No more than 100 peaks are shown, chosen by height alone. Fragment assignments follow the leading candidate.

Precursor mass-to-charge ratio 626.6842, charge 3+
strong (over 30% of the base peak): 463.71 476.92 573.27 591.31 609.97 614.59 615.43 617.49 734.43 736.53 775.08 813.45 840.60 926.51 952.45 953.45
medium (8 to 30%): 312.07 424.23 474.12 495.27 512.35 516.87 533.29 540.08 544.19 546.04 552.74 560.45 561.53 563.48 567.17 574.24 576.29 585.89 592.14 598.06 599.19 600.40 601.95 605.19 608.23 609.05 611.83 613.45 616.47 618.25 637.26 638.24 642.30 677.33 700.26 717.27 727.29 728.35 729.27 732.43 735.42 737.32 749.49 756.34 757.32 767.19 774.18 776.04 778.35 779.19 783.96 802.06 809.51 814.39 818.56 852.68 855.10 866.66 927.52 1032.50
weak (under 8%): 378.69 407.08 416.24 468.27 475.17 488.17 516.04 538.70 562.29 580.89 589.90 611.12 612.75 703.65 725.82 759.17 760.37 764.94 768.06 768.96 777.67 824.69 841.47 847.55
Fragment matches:
mz,ion
312.07,b3
378.69,y7++
416.24,y4
463.71,b8++
476.92,y9++
512.35,b9++ or a5
533.29,y10++
589.90,y11++
609.97,b11-H2O++
642.30,y6
700.26,b6
734.43,y13++
756.34,y7
757.32,y7 M+1
783.96,y14++
813.45,b7
814.39,b7 M+1
840.60,y15++
866.66,b16++
926.51,b8
927.52,b8 M+1
952.45,y9
953.45,y9 M+1
Suggested sequence: VVLVEC[+57.0215]ILPVNPEATPK
Reliability: secure, 99%
Modified residues: carbamidomethylation on C6
Theoretical neutral mass: 1877.0332 Da
Intensity explained: 38%
Bonds covered: 10 of 16
Residues the ladder does not order: E5-C6, P9-V10, P12-E13, A14-P16

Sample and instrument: Only two runs are present: one labelled as a control and one labelled 'PDSSalt', probably a salt treatment or a different sample type. Proteins were cut into peptides with trypsin. Fragmentation: CID. Fragments were measured at unit resolution, so match them within 0.5 m/z.